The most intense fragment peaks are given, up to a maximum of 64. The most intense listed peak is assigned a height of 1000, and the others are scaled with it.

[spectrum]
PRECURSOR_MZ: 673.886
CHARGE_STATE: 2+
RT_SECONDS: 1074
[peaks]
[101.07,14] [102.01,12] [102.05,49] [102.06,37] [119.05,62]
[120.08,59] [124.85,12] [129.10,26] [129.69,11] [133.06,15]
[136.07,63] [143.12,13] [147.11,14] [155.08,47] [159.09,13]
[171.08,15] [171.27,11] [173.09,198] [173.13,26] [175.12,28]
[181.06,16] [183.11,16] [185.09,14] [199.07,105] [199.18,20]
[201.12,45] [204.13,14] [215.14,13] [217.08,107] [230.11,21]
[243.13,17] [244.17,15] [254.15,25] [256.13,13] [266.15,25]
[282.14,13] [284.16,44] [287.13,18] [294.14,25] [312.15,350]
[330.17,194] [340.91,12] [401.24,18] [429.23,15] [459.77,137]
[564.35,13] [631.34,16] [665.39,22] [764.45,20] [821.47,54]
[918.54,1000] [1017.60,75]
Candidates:
#1 ESIVPGVTYILR (confident)
Calculated monoisotopic mass: 1345.7606 Da | Intensity explained: 75% | Cleavages seen: 8 of 11 | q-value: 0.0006 | Residues whose order the peaks leave open: E1-S2, Y9-L11
Peaks accounted for:
y1+	175.12
y4+	564.35
y5+	665.39
y6+	764.45
y7+	821.47
y8+	918.54
y8++	459.77
y9+	1017.60
b2+	217.08
b3+	330.17
b4+	429.23
b2-H2O+	199.07
b3-H2O+	312.15
a1+	102.05
a4+	401.24
internal PG	155.08
internal SI-CO	173.13
internal SI-H2O	183.11
internal SI	201.12
internal VPG	254.15
internal PGVTYI	631.34
imm(Y)	136.07

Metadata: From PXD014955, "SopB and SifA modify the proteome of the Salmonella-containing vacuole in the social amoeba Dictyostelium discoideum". Species in the dataset: Dictyostelium discoideum and Salmonella enterica subsp. enterica serovar Typhimurium str. 14028S. Sample conditions: fraction: gel slice 2. The sample was digested using trypsin. The fragmentation method was HCD, and the measurements were made on Q Exactive.